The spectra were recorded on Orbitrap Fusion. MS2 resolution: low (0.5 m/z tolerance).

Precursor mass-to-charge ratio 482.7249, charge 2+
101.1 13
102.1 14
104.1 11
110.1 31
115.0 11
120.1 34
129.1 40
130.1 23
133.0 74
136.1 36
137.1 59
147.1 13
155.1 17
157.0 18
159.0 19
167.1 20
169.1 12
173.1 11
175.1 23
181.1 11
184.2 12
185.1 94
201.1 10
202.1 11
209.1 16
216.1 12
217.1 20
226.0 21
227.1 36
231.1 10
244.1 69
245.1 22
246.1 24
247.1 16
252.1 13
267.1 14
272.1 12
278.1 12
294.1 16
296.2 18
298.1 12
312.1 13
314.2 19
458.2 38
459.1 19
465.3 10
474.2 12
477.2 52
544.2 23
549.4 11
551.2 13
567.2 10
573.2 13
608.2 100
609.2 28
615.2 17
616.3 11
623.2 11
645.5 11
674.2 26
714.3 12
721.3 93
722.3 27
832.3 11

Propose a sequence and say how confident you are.
DQIMYER[Label:13C(6)15N(4)] [firm]

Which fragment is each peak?
104.1  immonium M
136.1  immonium Y
167.1  y1-H2O
185.1  y1
216.1  a2
226.0  b2-H2O
227.1  b2-NH3
244.1  b2
296.2  y2-H2O
314.2  y2
477.2  y3
608.2  y4
609.2  y4 M+1
721.3  y5
722.3  y5 M+1
832.3  y6-NH3

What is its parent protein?
Nuclear valosin-containing protein-like (NVL, O15381), residues 843 to 849.

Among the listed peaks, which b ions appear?
b2.

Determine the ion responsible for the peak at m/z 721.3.
Ion: y5. m/z: 721.3. Corresponds to the last 5 residues (IMYER), charge 1+.